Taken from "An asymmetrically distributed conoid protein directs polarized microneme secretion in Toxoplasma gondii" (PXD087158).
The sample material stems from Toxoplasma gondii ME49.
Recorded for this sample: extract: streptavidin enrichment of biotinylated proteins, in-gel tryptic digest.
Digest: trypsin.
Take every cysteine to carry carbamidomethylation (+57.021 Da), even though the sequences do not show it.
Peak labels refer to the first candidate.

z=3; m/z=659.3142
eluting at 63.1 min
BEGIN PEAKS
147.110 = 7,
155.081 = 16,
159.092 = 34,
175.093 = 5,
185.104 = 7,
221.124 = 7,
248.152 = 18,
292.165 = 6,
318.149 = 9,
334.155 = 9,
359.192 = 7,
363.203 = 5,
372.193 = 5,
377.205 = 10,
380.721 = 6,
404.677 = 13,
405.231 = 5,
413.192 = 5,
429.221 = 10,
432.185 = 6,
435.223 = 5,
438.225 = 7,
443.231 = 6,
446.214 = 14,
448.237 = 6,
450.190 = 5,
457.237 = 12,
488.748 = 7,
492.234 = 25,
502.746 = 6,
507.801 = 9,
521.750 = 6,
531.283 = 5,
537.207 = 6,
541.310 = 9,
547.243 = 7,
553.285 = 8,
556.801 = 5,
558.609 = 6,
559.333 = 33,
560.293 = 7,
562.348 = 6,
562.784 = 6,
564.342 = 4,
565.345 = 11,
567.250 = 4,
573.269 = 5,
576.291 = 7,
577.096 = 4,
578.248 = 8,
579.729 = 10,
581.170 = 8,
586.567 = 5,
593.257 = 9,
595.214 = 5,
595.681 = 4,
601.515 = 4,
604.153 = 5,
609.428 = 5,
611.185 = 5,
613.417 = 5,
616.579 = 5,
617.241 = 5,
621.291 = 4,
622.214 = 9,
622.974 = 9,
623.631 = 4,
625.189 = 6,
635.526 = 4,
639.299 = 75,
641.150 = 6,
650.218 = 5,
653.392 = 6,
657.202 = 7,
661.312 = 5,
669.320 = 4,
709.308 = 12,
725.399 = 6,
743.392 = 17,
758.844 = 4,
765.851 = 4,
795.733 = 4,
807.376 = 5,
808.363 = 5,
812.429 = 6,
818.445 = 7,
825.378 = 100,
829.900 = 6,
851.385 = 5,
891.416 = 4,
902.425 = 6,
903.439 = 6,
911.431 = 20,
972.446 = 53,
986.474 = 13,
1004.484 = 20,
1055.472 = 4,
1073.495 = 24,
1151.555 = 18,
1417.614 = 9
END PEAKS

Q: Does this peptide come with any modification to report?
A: No reportable modification.

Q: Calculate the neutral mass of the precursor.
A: Multiplying (m/z − 1.00728) by 3 gives a neutral mass of 1974.921 Da.

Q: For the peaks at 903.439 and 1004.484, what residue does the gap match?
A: Gap 101.045: threonine (T), residue mass 101.048.

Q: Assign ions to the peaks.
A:
ion	m/z
y1	147.110
y3	377.205
y4	492.234
y5	639.299
y6	825.378
y6^2+	413.192
y7	972.446
y8	1073.495
y11	1417.614
y11^2+	709.308
y12^2+	765.851
y13^2+	829.900
y14^2+	911.431
b2	155.081
b3	318.149
b8	903.439
b9	1004.484
b9^2+	502.746
b10	1151.555
b11^2+	669.320
y3-18	359.192
y5-18	621.291
y6-18	807.376
y6-17	808.363
y6-17^2+	404.677
y8-18	1055.472
y14-18^2+	902.425
b5-18	541.310
b7-18	725.399
b7-18^2+	363.203
b9-18	986.474
int(YK)	292.165
int(FW)	334.155
imm. W	159.092

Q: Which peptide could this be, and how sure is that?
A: GPYKLPSCTFWFDETK [99%]

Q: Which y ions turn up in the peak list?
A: y1, y3, y4, y5, y6, y7, y8, y11, y12, y13 and y14.

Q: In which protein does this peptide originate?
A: SWIRM domain-containing protein (TGME49_286920, S8FBF5), residues 264 to 279.

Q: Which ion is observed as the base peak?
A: Ion y6 is the peak at m/z 825.378: the last 6 residues (WFDETK), charge 1+.

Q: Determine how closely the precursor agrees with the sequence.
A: The calculated m/z equals 659.3135; accordingly, the error equals +1.1 ppm.